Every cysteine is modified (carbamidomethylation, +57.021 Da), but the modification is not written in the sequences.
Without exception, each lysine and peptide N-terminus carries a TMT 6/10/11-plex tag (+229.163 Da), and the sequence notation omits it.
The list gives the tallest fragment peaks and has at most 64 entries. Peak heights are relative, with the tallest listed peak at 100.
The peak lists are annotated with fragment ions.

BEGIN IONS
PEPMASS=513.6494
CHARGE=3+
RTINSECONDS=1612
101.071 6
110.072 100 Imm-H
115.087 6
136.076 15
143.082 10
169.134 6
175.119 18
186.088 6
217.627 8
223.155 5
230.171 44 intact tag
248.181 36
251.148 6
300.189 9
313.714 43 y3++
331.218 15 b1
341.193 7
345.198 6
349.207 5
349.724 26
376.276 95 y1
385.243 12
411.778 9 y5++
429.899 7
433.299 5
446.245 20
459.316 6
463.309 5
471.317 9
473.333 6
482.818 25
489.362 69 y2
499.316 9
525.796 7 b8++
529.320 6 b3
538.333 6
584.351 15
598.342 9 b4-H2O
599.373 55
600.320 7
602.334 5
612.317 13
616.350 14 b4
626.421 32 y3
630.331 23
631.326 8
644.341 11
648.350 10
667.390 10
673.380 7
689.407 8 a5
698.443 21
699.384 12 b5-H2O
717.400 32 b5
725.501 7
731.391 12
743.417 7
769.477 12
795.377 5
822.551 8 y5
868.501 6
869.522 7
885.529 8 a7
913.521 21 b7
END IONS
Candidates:
1. TPTSTPVHLK 0.99
Molecular formula: C64[13C]8H121N15[15N]2O19 | Error: +1.9 ppm | Matched intensity: 50% | Cleavages seen: 7 of 9 | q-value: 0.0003 | Protein match: YEATS domain-containing protein 2 (Yeats2, A6JSC0) | Position in protein: 477-486 | Order not shown by the fragments: P2-T3, P6-V7

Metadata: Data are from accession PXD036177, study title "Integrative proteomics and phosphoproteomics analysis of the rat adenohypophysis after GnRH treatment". The biological source of the sample is Rattus norvegicus. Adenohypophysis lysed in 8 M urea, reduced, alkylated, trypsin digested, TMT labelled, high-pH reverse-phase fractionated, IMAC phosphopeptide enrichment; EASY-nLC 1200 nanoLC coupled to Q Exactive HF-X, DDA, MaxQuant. Sample details: material: adenohypophysis; multiplexed conditions: negative control and GnRH (gonadorelin) treated. Peptides were produced with trypsin as the protease. The peptide ions were fragmented by HCD.